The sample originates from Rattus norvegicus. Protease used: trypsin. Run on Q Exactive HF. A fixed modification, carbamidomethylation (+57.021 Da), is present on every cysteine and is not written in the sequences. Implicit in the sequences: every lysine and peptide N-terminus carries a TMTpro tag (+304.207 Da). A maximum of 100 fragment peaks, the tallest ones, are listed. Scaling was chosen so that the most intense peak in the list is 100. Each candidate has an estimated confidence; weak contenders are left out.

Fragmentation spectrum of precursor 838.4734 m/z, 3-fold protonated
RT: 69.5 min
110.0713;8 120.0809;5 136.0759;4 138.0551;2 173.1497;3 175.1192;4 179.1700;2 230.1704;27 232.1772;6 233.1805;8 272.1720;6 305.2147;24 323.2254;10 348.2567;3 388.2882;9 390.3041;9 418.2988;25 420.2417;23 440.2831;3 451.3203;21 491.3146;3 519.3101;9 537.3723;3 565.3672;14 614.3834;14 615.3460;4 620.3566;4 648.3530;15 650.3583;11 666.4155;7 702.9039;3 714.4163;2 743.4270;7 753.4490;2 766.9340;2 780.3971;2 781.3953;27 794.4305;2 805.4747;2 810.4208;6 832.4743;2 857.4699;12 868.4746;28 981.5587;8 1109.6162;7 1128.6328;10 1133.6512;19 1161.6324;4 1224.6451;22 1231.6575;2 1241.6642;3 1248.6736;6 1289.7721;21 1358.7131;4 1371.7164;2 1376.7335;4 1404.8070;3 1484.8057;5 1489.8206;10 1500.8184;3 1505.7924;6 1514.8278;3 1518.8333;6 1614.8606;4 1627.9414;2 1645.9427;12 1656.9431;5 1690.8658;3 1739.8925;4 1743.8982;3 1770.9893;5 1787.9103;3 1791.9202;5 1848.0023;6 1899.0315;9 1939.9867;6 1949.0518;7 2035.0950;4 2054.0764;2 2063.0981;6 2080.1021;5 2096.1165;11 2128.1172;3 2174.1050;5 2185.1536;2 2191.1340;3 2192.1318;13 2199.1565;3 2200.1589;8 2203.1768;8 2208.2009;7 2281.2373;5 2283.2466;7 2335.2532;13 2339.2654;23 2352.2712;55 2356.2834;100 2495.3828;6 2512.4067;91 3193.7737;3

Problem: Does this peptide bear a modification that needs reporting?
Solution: None.

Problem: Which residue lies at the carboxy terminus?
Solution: K, lysine.

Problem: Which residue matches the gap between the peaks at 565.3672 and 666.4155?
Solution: That is a gap of 101.0483, so it matches threonine (T) (residue mass 101.0477).

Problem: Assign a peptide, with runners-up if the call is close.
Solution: LFTSDLQDKNEYK
Match probability: 99%
Could also be: none

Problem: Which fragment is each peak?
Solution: 120.08 (F immonium); 136.08 (Y immonium); 305.21 (intact tag); 390.30 (a1); 418.30 (b1); 451.32 (y1); 537.37 (a2); 565.37 (b2); 614.38 (y2); 650.36 (y11^3); 666.42 (b3); 702.90 (y6^2); 743.43 (y3); 753.45 (b4); 766.93 (y7^2); 832.47 (prec-H2O^3); 857.47 (y4); 868.47 (b5); 981.56 (b6); 1109.62 (b7); 1224.65 (b8); 1289.77 (y5); 1404.81 (y6); 1627.94 (y8-H2O); 1645.94 (y8); 1656.94 (b9); 1770.99 (b10); 1848.00 (y10); 1949.05 (y11); 2035.10 (a12); 2063.10 (b12); 2096.12 (y12)